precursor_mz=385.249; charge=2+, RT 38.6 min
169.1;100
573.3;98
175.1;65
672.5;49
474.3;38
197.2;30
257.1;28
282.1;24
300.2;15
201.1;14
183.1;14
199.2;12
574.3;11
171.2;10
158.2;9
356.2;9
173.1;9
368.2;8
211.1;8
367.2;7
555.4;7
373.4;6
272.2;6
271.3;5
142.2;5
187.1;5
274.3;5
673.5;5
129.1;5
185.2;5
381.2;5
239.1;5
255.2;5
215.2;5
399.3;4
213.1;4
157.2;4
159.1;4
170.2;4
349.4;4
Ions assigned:
y_1 +R 175.1
y_2 +V 274.3
y_3 +V 373.4
y_4 +T 474.3
y_5 +V 573.3
y_6 +V 672.5
b_2 +PV 197.2
y_2-NH3 257.1
y_3-NH3 356.2
y_5-H2O 555.4
a_2 169.1
y_5+i 574.3
y_6+i 673.5
Assignment: PVVTVVR
Est. probability: 75%
Other candidates: PVVSIVR (confidence 25%)
The fragments do not clearly separate these candidates.

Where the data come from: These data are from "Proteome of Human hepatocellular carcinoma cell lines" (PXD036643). The material is from Homo sapiens. Sample conditions: run type: fraction series; strain: HCCLM3; material: cultured cells; health: hepatocellular carcinoma; medium: DMEM with 10% fetal bovine serum; extract: whole-cell lysate tryptic peptides, high-pH reversed-phase fractionated; fraction: 4. Protease: trypsin. Fragmentation was carried out by HCD, with Q Exactive HF as the instrument. Fragment tolerance: 0.5 m/z.